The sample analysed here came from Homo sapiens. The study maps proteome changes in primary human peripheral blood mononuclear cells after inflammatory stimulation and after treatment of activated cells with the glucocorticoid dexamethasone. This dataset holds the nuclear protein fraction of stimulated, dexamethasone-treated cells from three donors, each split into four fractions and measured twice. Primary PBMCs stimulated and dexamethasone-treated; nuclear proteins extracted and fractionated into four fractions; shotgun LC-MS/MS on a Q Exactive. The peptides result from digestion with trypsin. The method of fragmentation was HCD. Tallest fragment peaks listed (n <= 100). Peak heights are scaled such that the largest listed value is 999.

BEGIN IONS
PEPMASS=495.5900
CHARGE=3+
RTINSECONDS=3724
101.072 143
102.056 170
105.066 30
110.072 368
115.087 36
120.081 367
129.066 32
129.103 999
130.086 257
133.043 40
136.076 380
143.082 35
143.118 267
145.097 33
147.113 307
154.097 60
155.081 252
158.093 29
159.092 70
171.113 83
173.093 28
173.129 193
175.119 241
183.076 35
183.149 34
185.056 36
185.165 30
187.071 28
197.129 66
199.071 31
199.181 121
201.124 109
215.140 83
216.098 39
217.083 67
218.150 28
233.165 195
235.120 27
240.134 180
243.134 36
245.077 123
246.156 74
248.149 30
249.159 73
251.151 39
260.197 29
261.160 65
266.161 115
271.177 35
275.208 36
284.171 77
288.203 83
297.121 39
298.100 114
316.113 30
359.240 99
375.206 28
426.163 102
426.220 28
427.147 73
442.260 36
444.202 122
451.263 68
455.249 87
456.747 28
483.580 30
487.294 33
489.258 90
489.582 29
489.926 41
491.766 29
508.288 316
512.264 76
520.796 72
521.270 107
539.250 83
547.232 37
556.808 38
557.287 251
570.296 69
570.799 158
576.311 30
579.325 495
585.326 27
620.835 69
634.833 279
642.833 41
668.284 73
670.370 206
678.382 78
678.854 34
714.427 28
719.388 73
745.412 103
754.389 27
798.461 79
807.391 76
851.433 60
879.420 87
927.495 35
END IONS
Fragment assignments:
y1: 147.11
y2: 284.17
y3: 444.20
y4: 557.29
y5: 670.37
y6: 798.46
y8++: 520.80
y9++: 585.33
y10++: 642.83
y1-H2O: 129.10
y1-NH3: 130.09
y2-H2O: 266.16
y7-H2O++: 455.25
y9-H2O++: 576.31
b2-NH3: 183.08
b3-H2O: 297.12
b3-NH3: 298.10
b4-H2O: 426.16
b4-NH3: 427.15
b5-H2O: 539.25
b6-H2O: 668.28
b9-NH3++: 512.26
a1: 101.07
prec-H2O+++: 489.26
prec-NH3+++: 489.58
internal ADE: 316.11
imm. E: 102.06
imm. H: 110.07
imm. C(cam): 133.04
Assignment: QADEIEKILC[+57.0215]HK isolated at M+1
Certainty: fairly high
PTMs: carbamidomethylation on C10
Formula: C63H106N18O21S
Theoretical neutral mass: 1482.7501 Da
Matched intensity: 39%
Observed mass: 1483.748 Da (M+1 peak)
Residues whose order the peaks leave open: Q1-A2, I5-E6